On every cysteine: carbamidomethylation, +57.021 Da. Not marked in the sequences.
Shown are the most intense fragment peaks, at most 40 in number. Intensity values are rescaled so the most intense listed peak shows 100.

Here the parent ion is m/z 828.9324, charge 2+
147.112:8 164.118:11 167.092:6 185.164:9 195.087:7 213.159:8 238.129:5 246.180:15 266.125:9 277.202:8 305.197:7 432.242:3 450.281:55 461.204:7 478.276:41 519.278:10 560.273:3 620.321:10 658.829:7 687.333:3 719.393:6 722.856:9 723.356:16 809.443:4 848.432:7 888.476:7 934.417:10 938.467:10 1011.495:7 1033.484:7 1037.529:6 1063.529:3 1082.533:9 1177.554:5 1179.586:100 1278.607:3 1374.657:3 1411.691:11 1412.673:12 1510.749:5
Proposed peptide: VLAGHPAYEVTSGEVK - 99%
Mods: none | Calculated mass: 1655.8519 Da | Matched intensity: 82% | From protein: Iron-regulated ABC transporter ATPase subunit SufC (sufC, Q6MRA5) | Neutral mass: 1655.850 Da
Fragment matches: 147.11: y1, 246.18: y2, 432.24: y4, 519.28: y5, 620.32: y6, 719.39: y7, 848.43: y8, 1011.50: y9, 1082.53: y10, 1179.59: y11, 658.83: y12^2, 687.33: y13^2, 722.86: y14^2, 213.16: b2, 478.28: b5, 938.47: b9, 1037.53: b10, 1411.69: b14, 1510.75: b15, 185.16: a2, 450.28: a5, 167.09: int GH-28, 195.09: int GH, 266.13: int AGH, 461.20: int PAYE, 560.27: int PAYEV, 723.36: y14^2 M+1

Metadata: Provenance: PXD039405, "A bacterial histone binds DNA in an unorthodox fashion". Experimental condition: organism: Bdellovibrio bacteriovorus; material: cells; extract: whole cell extract; method: Q Exactive, HCD, 120 min gradient. Proteolysis was carried out with trypsin. Method used for fragmentation: HCD.